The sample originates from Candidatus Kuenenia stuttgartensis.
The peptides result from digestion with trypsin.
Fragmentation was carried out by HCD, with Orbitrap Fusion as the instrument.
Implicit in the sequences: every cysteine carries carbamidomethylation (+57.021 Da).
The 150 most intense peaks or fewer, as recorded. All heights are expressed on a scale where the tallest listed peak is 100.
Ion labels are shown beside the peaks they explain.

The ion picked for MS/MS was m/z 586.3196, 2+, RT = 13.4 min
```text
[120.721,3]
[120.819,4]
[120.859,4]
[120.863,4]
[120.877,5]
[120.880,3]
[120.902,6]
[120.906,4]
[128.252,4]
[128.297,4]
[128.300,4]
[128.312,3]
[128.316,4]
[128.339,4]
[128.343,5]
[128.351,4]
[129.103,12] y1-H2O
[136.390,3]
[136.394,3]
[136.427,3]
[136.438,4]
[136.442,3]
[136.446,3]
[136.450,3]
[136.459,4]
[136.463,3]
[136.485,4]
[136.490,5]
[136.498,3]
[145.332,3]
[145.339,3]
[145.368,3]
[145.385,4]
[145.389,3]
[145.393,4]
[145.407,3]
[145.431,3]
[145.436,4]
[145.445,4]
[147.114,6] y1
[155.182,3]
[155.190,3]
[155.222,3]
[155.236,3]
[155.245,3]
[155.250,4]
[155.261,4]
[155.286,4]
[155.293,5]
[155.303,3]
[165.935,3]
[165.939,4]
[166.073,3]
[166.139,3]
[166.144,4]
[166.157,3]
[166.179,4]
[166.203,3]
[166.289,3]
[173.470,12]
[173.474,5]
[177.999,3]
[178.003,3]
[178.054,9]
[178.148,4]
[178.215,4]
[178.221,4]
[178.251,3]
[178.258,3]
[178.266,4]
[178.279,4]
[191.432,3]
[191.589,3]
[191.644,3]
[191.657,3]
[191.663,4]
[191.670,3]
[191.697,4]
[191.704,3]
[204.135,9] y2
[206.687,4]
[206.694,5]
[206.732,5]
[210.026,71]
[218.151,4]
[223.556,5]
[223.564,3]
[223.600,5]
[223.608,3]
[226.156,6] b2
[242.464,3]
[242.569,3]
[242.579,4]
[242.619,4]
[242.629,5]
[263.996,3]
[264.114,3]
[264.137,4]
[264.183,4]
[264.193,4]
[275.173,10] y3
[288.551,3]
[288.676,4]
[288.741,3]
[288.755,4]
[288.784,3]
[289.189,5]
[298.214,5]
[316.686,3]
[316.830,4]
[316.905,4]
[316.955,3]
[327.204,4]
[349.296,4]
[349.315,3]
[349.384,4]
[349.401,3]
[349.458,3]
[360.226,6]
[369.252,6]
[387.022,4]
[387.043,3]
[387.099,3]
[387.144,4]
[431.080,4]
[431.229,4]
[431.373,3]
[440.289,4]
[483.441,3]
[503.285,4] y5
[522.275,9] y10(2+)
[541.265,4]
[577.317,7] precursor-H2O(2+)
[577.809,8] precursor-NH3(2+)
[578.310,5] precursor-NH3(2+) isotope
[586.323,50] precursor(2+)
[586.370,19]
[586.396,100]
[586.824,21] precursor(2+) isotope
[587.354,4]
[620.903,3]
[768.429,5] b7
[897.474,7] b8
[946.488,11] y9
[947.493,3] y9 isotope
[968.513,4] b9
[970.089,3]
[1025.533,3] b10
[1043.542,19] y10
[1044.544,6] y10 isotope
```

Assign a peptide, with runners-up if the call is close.
  KPSQEVVEAGK (very high, 99%)